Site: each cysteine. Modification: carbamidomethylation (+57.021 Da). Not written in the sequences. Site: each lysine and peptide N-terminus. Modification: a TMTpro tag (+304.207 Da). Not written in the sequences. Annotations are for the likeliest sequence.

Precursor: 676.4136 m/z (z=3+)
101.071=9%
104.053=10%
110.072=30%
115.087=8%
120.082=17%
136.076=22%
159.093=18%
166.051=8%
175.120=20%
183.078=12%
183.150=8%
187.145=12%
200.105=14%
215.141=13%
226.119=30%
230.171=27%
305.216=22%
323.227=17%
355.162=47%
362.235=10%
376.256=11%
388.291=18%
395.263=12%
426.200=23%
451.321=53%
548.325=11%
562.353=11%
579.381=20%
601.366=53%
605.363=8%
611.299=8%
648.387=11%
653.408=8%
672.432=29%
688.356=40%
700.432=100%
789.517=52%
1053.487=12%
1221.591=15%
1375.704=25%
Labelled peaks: {"451.321": "y1", "579.381": "y2", "789.517": "y4", "395.263": "y4 2+", "376.256": "b1", "601.366": "b4", "700.432": "b5", "562.353": "y2-NH3", "226.119": "internal-GPA", "355.162": "internal-PQE", "426.200": "internal-PQEA", "101.071": "immonium Q", "305.216": "tag ion"}
Top candidate: AGPAVPQEAIPLQK (prob. 90%)
Mods: only the fixed ones; Chemical formula: C80[13C]14H157N19[15N]4O25; Error: +5.8 ppm; Intensity explained: 51%; Stretches of unproven order: G2-A4, P6-I10, P11-L12

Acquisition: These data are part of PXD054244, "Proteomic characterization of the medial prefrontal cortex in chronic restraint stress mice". The sample was sourced from Mus musculus. Conditions of this sample: material: medial prefrontal cortex. Enzyme: trypsin. Instrument | Orbitrap Fusion Lumos.